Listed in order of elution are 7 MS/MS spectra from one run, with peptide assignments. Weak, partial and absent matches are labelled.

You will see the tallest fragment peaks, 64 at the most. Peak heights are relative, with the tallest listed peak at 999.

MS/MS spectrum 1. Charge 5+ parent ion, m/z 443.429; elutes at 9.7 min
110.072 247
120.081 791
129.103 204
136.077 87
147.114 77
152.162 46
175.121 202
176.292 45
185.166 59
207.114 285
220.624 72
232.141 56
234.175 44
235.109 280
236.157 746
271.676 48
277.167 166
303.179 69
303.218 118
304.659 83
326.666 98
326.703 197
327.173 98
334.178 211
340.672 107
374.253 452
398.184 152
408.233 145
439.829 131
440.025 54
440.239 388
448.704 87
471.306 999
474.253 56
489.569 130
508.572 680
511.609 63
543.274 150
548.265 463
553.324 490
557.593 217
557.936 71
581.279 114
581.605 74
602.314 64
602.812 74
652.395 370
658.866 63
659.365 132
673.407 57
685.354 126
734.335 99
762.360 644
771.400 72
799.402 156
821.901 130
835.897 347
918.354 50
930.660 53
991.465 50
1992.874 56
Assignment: TRPMGHDTIERGDGFAPAKR isolated at M+1
Match confidence: very strong, 99%
Modified residues: none
Identified fragments:
110.072 247 immonium H
120.081 791 immonium F
129.103 204 unassigned
136.077 87 unassigned
147.114 77 unassigned
152.162 46 unassigned
175.121 202 y1
176.292 45 unassigned
185.166 59 unassigned
207.114 285 unassigned
220.624 72 unassigned
232.141 56 unassigned
234.175 44 unassigned
235.109 280 unassigned
236.157 746 y4++
271.676 48 y5++
277.167 166 unassigned
303.179 69 unassigned
303.218 118 y2
304.659 83 unassigned
326.666 98 unassigned
326.703 197 unassigned
327.173 98 unassigned
334.178 211 unassigned
340.672 107 b6++
374.253 452 y3
398.184 152 b7++
408.233 145 unassigned
439.829 131 parent-NH3^5
440.025 54 parent-NH3^5 M+1
440.239 388 unassigned
448.704 87 b8++
471.306 999 y4
474.253 56 unassigned
489.569 130 b13+++
508.572 680 b14+++
511.609 63 y14+++
543.274 150 b5
548.265 463 unassigned
553.324 490 unassigned
557.593 217 b15+++
557.936 71 unassigned
581.279 114 b16+++
581.605 74 unassigned
602.314 64 y11++
602.812 74 y11++ M+1
652.395 370 unassigned
658.866 63 y12++
659.365 132 y12++ M+1
673.407 57 unassigned
685.354 126 unassigned
734.335 99 unassigned
762.360 644 b14++
771.400 72 unassigned
799.402 156 unassigned
821.901 130 unassigned
835.897 347 b15++
918.354 50 unassigned
930.660 53 unassigned
991.465 50 unassigned
1992.874 56 unassigned

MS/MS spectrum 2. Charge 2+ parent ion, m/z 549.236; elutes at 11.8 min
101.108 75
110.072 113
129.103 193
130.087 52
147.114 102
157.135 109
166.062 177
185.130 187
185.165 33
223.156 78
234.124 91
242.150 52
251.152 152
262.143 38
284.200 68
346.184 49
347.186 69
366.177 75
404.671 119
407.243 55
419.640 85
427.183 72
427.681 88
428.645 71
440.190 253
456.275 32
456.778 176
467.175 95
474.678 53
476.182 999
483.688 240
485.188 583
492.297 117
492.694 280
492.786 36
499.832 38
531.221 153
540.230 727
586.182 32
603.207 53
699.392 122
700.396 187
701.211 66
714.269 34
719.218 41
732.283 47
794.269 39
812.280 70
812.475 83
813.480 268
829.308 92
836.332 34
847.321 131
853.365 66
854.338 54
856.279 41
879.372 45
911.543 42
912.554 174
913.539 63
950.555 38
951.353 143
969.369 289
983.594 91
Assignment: IHDFEGVDK and a calcium ion in place of two protons (+37.947 Da), position not fixed by the fragments
Match confidence: strong, 90%
Identified fragments:
101.108 75 immonium K
110.072 113 immonium H
129.103 193 y1-H2O
130.087 52 y1-NH3
147.114 102 y1
157.135 109 unassigned
166.062 177 unassigned
185.130 187 unassigned
185.165 33 unassigned
223.156 78 a2
234.124 91 unassigned
242.150 52 unassigned
251.152 152 b2
262.143 38 y2
284.200 68 unassigned
346.184 49 unassigned
347.186 69 unassigned
366.177 75 b3
404.671 119 unassigned
407.243 55 unassigned
419.640 85 unassigned
427.183 72 unassigned
427.681 88 unassigned
428.645 71 unassigned
440.190 253 unassigned
456.275 32 unassigned
456.778 176 unassigned
467.175 95 b8-H2O++
474.678 53 unassigned
476.182 999 b8++
483.688 240 y8-H2O++
485.188 583 unassigned
492.297 117 unassigned
492.694 280 y8++
492.786 36 unassigned
499.832 38 unassigned
531.221 153 unassigned
540.230 727 parent-H2O++
586.182 32 unassigned
603.207 53 unassigned
699.392 122 unassigned
700.396 187 unassigned
701.211 66 unassigned
714.269 34 unassigned
719.218 41 unassigned
732.283 47 y6
794.269 39 unassigned
812.280 70 unassigned
812.475 83 unassigned
813.480 268 unassigned
829.308 92 y7-H2O
836.332 34 b7
847.321 131 y7
853.365 66 unassigned
854.338 54 unassigned
856.279 41 unassigned
879.372 45 unassigned
911.543 42 unassigned
912.554 174 unassigned
913.539 63 unassigned
950.555 38 unassigned
951.353 143 b8
969.369 289 unassigned
983.594 91 unassigned

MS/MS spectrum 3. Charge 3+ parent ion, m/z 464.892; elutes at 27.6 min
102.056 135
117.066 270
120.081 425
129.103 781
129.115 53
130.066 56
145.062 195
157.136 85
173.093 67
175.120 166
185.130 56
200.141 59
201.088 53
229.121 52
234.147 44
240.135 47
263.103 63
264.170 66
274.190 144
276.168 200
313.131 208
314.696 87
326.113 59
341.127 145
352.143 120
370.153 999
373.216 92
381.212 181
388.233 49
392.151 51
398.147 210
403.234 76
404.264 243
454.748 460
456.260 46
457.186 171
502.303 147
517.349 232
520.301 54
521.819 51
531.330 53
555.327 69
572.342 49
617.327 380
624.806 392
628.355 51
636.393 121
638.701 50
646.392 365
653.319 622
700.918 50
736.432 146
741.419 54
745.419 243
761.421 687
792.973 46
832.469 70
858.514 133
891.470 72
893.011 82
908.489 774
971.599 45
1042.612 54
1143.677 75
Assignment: SGN[Ammonia-loss]GWFDELKTR
Match confidence: moderate, 70%
Identified fragments:
102.056 135 immonium E
117.066 270 a2
120.081 425 immonium F
129.103 781 unassigned
129.115 53 immonium R
130.066 56 unassigned
145.062 195 b2
157.136 85 unassigned
173.093 67 unassigned
175.120 166 y1
185.130 56 unassigned
200.141 59 unassigned
201.088 53 unassigned
229.121 52 unassigned
234.147 44 unassigned
240.135 47 unassigned
263.103 63 int. FD
264.170 66 unassigned
274.190 144 unassigned
276.168 200 y2
313.131 208 unassigned
314.696 87 y5-H2O++
326.113 59 unassigned
341.127 145 int. N[Ammonia-loss]GW
352.143 120 unassigned
370.153 999 unassigned
373.216 92 unassigned
381.212 181 y6++
388.233 49 unassigned
392.151 51 unassigned
398.147 210 int. GN[Ammonia-loss]GW
403.234 76 unassigned
404.264 243 y3
454.748 460 y7++
456.260 46 unassigned
457.186 171 unassigned
502.303 147 unassigned
517.349 232 y4
520.301 54 unassigned
521.819 51 unassigned
531.330 53 unassigned
555.327 69 unassigned
572.342 49 unassigned
617.327 380 unassigned
624.806 392 y10++
628.355 51 unassigned
636.393 121 unassigned
638.701 50 unassigned
646.392 365 y5
653.319 622 y11++
700.918 50 unassigned
736.432 146 unassigned
741.419 54 unassigned
745.419 243 unassigned
761.421 687 y6
792.973 46 unassigned
832.469 70 unassigned
858.514 133 unassigned
891.470 72 y7-NH3
893.011 82 unassigned
908.489 774 y7
971.599 45 unassigned
1042.612 54 unassigned
1143.677 75 unassigned

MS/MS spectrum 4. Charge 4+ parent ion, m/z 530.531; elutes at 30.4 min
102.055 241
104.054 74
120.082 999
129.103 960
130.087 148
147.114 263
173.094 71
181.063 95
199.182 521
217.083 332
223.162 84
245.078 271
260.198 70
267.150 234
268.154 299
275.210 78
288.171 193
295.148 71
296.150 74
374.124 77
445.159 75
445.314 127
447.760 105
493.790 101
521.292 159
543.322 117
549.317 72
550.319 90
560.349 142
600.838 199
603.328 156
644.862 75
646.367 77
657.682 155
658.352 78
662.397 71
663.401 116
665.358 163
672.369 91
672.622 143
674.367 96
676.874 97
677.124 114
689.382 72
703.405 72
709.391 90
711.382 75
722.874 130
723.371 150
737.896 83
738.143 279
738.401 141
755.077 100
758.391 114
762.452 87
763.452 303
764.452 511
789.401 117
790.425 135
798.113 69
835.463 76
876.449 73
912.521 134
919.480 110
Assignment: FDRLAADEDVERELAQIK isolated at M+1
Match confidence: very strong, 99%
Modified residues: none
Identified fragments:
102.055 241 immonium E
104.054 74 unassigned
120.082 999 immonium F
129.103 960 y1-H2O
130.087 148 y1-NH3
147.114 263 y1
173.094 71 unassigned
181.063 95 unassigned
199.182 521 unassigned
217.083 332 unassigned
223.162 84 unassigned
245.078 271 unassigned
260.198 70 y2
267.150 234 unassigned
268.154 299 unassigned
275.210 78 unassigned
288.171 193 unassigned
295.148 71 unassigned
296.150 74 unassigned
374.124 77 unassigned
445.159 75 unassigned
445.314 127 unassigned
447.760 105 unassigned
493.790 101 y8++
521.292 159 unassigned
543.322 117 y9++
549.317 72 unassigned
550.319 90 unassigned
560.349 142 unassigned
600.838 199 y10++
603.328 156 b5
644.862 75 unassigned
646.367 77 a6
657.682 155 y17+++
658.352 78 unassigned
662.397 71 unassigned
663.401 116 unassigned
665.358 163 y11++
672.369 91 unassigned
672.622 143 unassigned
674.367 96 b6
676.874 97 unassigned
677.124 114 unassigned
689.382 72 unassigned
703.405 72 unassigned
709.391 90 unassigned
711.382 75 unassigned
722.874 130 y12++
723.371 150 y12++ M+1
737.896 83 unassigned
738.143 279 unassigned
738.401 141 unassigned
755.077 100 unassigned
758.391 114 y13++
762.452 87 unassigned
763.452 303 unassigned
764.452 511 unassigned
789.401 117 b7
790.425 135 unassigned
798.113 69 unassigned
835.463 76 unassigned
876.449 73 unassigned
912.521 134 unassigned
919.480 110 unassigned

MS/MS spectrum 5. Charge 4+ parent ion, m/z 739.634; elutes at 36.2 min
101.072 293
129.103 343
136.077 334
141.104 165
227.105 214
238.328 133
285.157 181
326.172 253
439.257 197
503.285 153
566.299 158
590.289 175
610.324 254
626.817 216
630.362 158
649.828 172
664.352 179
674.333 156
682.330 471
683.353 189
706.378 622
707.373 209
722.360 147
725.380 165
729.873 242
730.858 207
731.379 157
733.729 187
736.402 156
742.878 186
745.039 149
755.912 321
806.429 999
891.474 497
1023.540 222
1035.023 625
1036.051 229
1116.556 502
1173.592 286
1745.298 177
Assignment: VGQPEVIYGDDGITVIFRVEEGDRYK isolated at M+1
Match confidence: strong, 90%
Modified residues: none
Identified fragments:
101.072 293 immonium Q
129.103 343 a2
136.077 334 immonium Y
141.104 165 unassigned
227.105 214 int. PE
238.328 133 unassigned
285.157 181 b3
326.172 253 int. PEV
439.257 197 int. PEVI
503.285 153 unassigned
566.299 158 unassigned
590.289 175 unassigned
610.324 254 b6
626.817 216 unassigned
630.362 158 unassigned
649.828 172 y10++
664.352 179 unassigned
674.333 156 unassigned
682.330 471 unassigned
683.353 189 unassigned
706.378 622 y11++
707.373 209 unassigned
722.360 147 unassigned
725.380 165 unassigned
729.873 242 unassigned
730.858 207 unassigned
731.379 157 unassigned
733.729 187 unassigned
736.402 156 unassigned
742.878 186 unassigned
745.039 149 unassigned
755.912 321 y12++
806.429 999 y13++
891.474 497 y15++
1023.540 222 unassigned
1035.023 625 y18++
1036.051 229 unassigned
1116.556 502 y19++
1173.592 286 unassigned
1745.298 177 unassigned

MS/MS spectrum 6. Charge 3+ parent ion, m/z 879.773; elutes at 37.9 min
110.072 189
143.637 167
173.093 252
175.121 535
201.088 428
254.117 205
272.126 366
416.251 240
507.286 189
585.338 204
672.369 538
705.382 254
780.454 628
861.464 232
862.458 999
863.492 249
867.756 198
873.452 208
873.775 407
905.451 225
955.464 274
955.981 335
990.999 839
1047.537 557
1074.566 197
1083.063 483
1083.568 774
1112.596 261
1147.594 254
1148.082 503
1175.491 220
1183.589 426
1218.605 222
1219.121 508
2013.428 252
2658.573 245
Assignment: EAAAEALATLWREDNWHPDLTAR isolated at M+1
Match confidence: strong, 90%
Modified residues: none
Identified fragments:
110.072 189 immonium H
143.637 167 unassigned
173.093 252 a2
175.121 535 y1
201.088 428 b2
254.117 205 b3-H2O
272.126 366 b3
416.251 240 unassigned
507.286 189 unassigned
585.338 204 unassigned
672.369 538 y6
705.382 254 unassigned
780.454 628 unassigned
861.464 232 unassigned
862.458 999 unassigned
863.492 249 unassigned
867.756 198 unassigned
873.452 208 parent-H2O+++
873.775 407 parent-NH3+++
905.451 225 b16-H2O++
955.464 274 y15++
955.981 335 unassigned
990.999 839 y16++
1047.537 557 y17++
1074.566 197 unassigned
1083.063 483 y18++
1083.568 774 y18++ M+1
1112.596 261 unassigned
1147.594 254 y19++
1148.082 503 unassigned
1175.491 220 unassigned
1183.589 426 unassigned
1218.605 222 y21++
1219.121 508 unassigned
2013.428 252 unassigned
2658.573 245 unassigned

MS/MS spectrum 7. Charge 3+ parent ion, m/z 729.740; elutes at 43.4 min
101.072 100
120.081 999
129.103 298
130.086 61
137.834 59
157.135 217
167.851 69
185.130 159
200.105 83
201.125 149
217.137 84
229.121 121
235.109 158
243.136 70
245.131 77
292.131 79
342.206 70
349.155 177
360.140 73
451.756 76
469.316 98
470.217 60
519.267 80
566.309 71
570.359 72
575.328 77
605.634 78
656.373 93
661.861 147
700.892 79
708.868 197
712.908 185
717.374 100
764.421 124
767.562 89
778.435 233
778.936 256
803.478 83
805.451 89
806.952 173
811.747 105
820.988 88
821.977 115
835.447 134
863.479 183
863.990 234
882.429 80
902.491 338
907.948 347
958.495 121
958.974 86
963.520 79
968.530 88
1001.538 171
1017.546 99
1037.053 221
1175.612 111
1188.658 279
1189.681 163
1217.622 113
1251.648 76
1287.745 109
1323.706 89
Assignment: IANNMLELVGKTPMVWLTR isolated at M+1
Match confidence: strong, 90%
Modified residues: none
Identified fragments:
101.072 100 unassigned
120.081 999 unassigned
129.103 298 unassigned
130.086 61 unassigned
137.834 59 unassigned
157.135 217 a2
167.851 69 unassigned
185.130 159 b2
200.105 83 unassigned
201.125 149 unassigned
217.137 84 unassigned
229.121 121 unassigned
235.109 158 unassigned
243.136 70 unassigned
245.131 77 unassigned
292.131 79 unassigned
342.206 70 int. ELV
349.155 177 unassigned
360.140 73 unassigned
451.756 76 y7++
469.316 98 unassigned
470.217 60 unassigned
519.267 80 unassigned
566.309 71 unassigned
570.359 72 unassigned
575.328 77 y4
605.634 78 unassigned
656.373 93 unassigned
661.861 147 unassigned
700.892 79 unassigned
708.868 197 unassigned
712.908 185 unassigned
717.374 100 unassigned
764.421 124 unassigned
767.562 89 unassigned
778.435 233 unassigned
778.936 256 unassigned
803.478 83 unassigned
805.451 89 y6
806.952 173 unassigned
811.747 105 unassigned
820.988 88 unassigned
821.977 115 y14++
835.447 134 unassigned
863.479 183 unassigned
863.990 234 unassigned
882.429 80 b8-NH3
902.491 338 y7
907.948 347 unassigned
958.495 121 unassigned
958.974 86 unassigned
963.520 79 unassigned
968.530 88 unassigned
1001.538 171 y17++
1017.546 99 unassigned
1037.053 221 y18++
1175.612 111 unassigned
1188.658 279 y10
1189.681 163 unassigned
1217.622 113 unassigned
1251.648 76 unassigned
1287.745 109 y11
1323.706 89 unassigned

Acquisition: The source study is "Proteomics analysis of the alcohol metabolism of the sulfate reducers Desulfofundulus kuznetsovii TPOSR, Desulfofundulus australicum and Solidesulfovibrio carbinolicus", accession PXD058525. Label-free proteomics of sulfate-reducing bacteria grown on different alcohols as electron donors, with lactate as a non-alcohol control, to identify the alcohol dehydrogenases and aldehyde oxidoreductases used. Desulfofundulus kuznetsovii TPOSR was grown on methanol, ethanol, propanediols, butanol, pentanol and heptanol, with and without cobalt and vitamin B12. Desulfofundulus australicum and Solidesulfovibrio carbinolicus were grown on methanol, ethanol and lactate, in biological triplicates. Mid-exponential cells pelleted, sonicated, reduced (DTT), urea-denatured, acrylamide-alkylated, protein aggregation capture on magnetic beads, on-bead trypsin digestion, C8 cleanup; label-free nLC-MS/MS on Orbitrap Exploris 480. The sample: material: cells; genotype: wild type; treatment: electron donor: ethanol; dose: 20 mM; medium: sulfate basal medium with cobalt and vitamin B12; time: mid-exponential phase. Proteins were proteolysed with trypsin. Note that the data were acquired on Orbitrap Exploris 480 with HCD fragmentation.